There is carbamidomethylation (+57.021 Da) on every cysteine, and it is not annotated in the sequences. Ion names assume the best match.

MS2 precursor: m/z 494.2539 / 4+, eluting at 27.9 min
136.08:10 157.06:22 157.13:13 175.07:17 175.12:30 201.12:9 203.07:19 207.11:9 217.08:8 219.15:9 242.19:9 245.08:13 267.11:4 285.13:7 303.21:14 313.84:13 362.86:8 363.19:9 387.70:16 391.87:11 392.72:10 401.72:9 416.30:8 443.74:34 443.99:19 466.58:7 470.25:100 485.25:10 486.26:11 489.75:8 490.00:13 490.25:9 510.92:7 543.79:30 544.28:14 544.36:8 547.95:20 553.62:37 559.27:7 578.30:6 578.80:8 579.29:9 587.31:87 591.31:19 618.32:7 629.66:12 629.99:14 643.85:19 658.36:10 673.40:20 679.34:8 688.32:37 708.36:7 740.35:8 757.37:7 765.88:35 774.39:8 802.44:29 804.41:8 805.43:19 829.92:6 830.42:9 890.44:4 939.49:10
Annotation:
175.12: y1
303.21: y2
416.30: y3
544.36: y4
673.40: y5
802.44: y6
401.72: y6^2
939.49: y7
470.25: y7^2
313.84: y7^3
543.79: y8^2
362.86: y8^3
587.31: y9^2
391.87: y9^3
643.85: y10^2
708.36: y11^2
765.88: y12^2
510.92: y12^3
829.92: y13^2
553.62: y13^3
591.31: y14^3
443.74: y14^4
629.66: y15^3
203.07: b2
559.27: b5
688.32: b6
392.72: y6-H2O^2
578.30: y9-H2O^2
578.80: y9-NH3^2
757.37: y12-NH3^2
175.07: a2
489.75: parent-H2O^4
490.00: parent-NH3^4
201.12: int. IS
217.08: int. DE-CO
242.19: int. LK
245.08: int. DE
267.11: int. HE
285.13: int. FH
486.26: int. LKDE
363.19: y8^3 isotope
443.99: y14^4 isotope
490.25: parent-NH3^4 isotope
579.29: y9-NH3^2 isotope
830.42: y13^2 isotope
Leading candidate: SDLKDEISFHEEQIKR
Conf.: 0.99
Not ruled out: none found
Modifications: none; Monoisotopic mass: 1972.9854 Da; Cleavages seen: 15 of 15; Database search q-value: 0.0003; Source protein: ATP synthase F1 subunit epsilon (PSYICH_LOCUS4529, A0A9P0CNU1); Position in protein: 70-85

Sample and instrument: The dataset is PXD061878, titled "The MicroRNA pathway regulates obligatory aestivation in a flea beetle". Sampled organism(s): Psylliodes chrysocephalus. Recorded for this sample: material: whole body, adult females (pool of 4). Proteins were cut into peptides with trypsin. The spectra come from Q Exactive, and fragmentation was by HCD.